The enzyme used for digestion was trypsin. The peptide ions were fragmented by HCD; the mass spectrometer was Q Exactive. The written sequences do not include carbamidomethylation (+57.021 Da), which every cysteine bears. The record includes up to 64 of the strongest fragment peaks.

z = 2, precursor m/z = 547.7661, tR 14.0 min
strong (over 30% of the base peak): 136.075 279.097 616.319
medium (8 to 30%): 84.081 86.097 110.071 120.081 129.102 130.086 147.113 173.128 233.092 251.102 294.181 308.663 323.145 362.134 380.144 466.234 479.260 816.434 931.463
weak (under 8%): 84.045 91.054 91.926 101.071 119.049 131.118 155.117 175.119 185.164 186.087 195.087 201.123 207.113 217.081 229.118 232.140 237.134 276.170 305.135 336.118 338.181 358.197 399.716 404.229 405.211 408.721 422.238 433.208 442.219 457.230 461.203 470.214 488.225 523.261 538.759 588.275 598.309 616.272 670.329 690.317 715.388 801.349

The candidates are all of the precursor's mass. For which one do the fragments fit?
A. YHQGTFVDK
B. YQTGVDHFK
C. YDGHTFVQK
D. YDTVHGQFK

YDTVHGQFK, candidate D. Number of matched b and y ions: 3 for A, 5 for B, 7 for C and 16 for D.

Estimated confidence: 0.99
Ions assigned: imm. Q-NH3 84.045; imm. K-NH3 84.081; imm. Q 101.071; imm. H 110.071; imm. F 120.081; y1-H2O 129.102; y1-NH3 130.086; imm. Y 136.075; y1 147.113; int. TV-CO 173.128; int. GQ 186.087; int. HG 195.087; int. TV 201.123; int. DT 217.081; int. VH 237.134; a2 251.102; y2-H2O 276.170; b2 279.097; y2 294.181; y5^2 308.663; int. HGQ 323.145; int. TVH 338.181; y6^2 358.197; b3-H2O 362.134; b3 380.144; y7-H2O^2 399.716; y3-H2O 404.229; y3-NH3 405.211; y7^2 408.721; y3 422.238; y8-H2O^2 457.230; b4-H2O 461.203; y8^2 466.234; int. HGQF 470.214; y4 479.260; parent-H2O^2 538.759; a5 588.275; b5 616.272; y5 616.319; y6 715.388; b7 801.349; y7 816.434; y8 931.463